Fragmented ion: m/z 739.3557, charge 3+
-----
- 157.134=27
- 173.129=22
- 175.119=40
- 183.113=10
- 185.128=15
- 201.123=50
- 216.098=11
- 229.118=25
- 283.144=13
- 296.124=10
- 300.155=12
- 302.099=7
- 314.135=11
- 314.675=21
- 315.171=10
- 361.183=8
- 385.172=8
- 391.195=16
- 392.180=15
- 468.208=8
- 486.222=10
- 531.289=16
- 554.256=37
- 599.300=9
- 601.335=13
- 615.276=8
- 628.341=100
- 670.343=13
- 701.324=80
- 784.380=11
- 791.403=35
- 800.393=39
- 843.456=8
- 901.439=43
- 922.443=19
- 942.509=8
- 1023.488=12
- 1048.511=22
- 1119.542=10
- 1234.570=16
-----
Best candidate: ALDEGLANPTDAFTVFYSER
Estimated confidence: confident
Chemical formula: C99H146N24O34
Calculated mass: 2215.0433 Da
Explained intensity: 65%
Bond coverage: 15 of 19
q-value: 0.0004
Protein match: N-acyl-aliphatic-L-amino acid amidohydrolase (ACY1, F1MR63)
Protein positions: 189-208
Neutral mass: 2215.045 Da
Residues whose order the peaks leave open: A1-L2, E4-G5, P9-T10, S18-E19
Annotated peaks: [(701.324, "y(5)"), (201.123, "int. TV"), (901.439, "y(7)"), (175.119, "y(1)"), (800.393, "y(6)"), (554.256, "y(4)"), (157.134, "a(2)"), (229.118, "int. LD"), (1048.511, "y(8)"), (173.129, "int. TV-CO"), (391.195, "y(3)"), (1234.570, "y(10)"), (185.128, "b(2)"), (670.343, "b(7)"), (300.155, "b(3)"), (314.135, "int. PTD"), (784.380, "b(8)"), (183.113, "int. TV-H2O"), (296.124, "int. PTD-H2O"), (486.222, "b(5)"), (1119.542, "y(9)"), (599.300, "b(6)"), (385.172, "int. PTDA"), (468.208, "b(5)-H2O"), (302.099, "int. DEG")]

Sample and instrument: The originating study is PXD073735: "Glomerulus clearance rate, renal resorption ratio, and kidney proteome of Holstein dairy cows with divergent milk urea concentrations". The sample was obtained from Bos taurus. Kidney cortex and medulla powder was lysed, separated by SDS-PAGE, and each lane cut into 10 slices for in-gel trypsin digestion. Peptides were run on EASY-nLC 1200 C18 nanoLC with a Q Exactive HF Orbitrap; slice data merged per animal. Conditions of this sample: strain: German Holstein; material: kidney cortex and medulla; medium: total mixed ration, 15% crude protein. The proteins underwent trypsin digestion. Spectra were acquired on Q Exactive HF.